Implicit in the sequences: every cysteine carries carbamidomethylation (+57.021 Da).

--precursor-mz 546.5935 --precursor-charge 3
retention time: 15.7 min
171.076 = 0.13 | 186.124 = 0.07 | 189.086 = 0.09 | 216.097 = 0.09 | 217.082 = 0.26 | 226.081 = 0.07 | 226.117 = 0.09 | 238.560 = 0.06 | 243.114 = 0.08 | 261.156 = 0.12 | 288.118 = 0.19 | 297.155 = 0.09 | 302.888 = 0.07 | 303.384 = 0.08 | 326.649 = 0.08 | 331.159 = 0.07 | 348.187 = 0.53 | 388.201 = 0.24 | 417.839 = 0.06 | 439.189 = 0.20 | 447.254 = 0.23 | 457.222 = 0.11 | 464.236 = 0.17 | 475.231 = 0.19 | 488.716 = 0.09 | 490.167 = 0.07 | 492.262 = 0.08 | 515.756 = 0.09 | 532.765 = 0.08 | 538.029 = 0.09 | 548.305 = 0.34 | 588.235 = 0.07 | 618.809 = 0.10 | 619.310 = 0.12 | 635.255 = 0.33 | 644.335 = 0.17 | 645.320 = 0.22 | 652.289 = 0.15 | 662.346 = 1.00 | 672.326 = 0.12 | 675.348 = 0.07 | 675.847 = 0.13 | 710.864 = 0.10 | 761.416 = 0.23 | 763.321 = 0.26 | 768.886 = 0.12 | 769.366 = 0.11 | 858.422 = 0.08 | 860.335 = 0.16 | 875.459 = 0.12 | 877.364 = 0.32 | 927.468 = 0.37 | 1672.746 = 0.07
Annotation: y2 (261.156) | y3 (348.187) | y4 (447.254) | y5 (548.305) | y6 (662.346) | y7 (761.416) | y8 (875.459) | b3 (388.201) | b4 (475.231) | b5 (635.255) | b6 (763.321) | b7 (877.364) | b7²⁺ (439.189) | b8²⁺ (488.716) | y3-NH3 (331.159) | y6-H2O (644.335) | y6-NH3 (645.320) | y8-NH3 (858.422) | b4-H2O (457.222) | b7-NH3 (860.335) | internal-NT (216.097) | internal-SCQN (490.167)
Leading candidate: KCVSCQNVNTVSNK (99%)
Calculated mass: 1636.7661 Da
Cleavages seen: 10 of 13
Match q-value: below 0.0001

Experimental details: organism=Cricetulus griseus. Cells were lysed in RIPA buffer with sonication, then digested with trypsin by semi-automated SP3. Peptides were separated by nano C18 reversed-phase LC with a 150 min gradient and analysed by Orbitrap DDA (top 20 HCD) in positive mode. Sample conditions: strain: CHO-K1 (monoclonal antibody producing); material: cells; medium: SFM-II; treatment: temperature shift to 31 °C. Proteins were subjected to digestion with trypsin. Acquisition: HCD on Orbitrap Eclipse.